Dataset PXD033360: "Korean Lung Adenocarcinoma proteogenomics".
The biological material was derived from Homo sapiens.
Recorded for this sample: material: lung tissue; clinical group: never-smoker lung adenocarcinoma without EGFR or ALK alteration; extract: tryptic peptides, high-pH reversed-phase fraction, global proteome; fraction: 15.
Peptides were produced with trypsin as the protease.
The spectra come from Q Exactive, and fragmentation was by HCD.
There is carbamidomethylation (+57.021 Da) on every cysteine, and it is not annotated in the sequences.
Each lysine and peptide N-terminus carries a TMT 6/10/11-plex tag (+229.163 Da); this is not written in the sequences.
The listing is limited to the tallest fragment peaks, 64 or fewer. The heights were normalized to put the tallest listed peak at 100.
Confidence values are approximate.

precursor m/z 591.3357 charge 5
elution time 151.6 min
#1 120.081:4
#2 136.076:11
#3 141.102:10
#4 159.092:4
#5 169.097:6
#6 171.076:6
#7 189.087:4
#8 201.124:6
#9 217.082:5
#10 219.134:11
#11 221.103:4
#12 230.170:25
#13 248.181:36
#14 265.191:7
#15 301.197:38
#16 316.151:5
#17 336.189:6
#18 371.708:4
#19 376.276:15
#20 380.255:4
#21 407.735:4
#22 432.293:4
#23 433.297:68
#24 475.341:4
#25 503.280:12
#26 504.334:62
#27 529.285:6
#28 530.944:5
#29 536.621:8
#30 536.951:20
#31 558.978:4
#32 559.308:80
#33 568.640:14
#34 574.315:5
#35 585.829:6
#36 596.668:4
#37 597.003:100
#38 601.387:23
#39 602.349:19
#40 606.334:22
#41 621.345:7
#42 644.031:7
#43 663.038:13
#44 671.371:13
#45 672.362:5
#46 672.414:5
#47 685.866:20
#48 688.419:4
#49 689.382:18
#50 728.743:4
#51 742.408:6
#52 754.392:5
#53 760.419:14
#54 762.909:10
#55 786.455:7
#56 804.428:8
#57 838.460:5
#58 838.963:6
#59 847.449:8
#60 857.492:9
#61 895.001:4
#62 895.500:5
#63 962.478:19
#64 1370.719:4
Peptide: LARDEGWLAEHM[+15.9949]LILGITSPAGK
Confidence in the match: 99%
Could also be: none in contention
PTMs: oxidation on M12 | Formula: C127[13C]8H220N32[15N]2O37S | Calculated mass: 2951.6308 Da | Share of listed intensity explained: 33% | Bonds covered: 11 of 22 | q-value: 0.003 | From protein: Phosphoenolpyruvate carboxykinase [GTP], mitochondrial (PCK2, Q16822) | Protein positions: 272-294 | Organism: Homo sapiens | Neutral mass: 2951.642 Da
Fragment annotation:
| m/z | ion |
|---|---|
| 159.092 | imm(W) |
| 230.170 | intact tag |
| 301.197 | y4^2 |
| 376.276 | y1 |
| 407.735 | b5^2 |
| 433.297 | y2 |
| 504.334 | y3 |
| 529.285 | b7^2 |
| 585.829 | b8^2 |
| 601.387 | y4 |
| 621.345 | b9^2 |
| 685.866 | b10^2 |
| 688.419 | y5 |
| 754.392 | b11^2 |
| 1370.719 | b10 |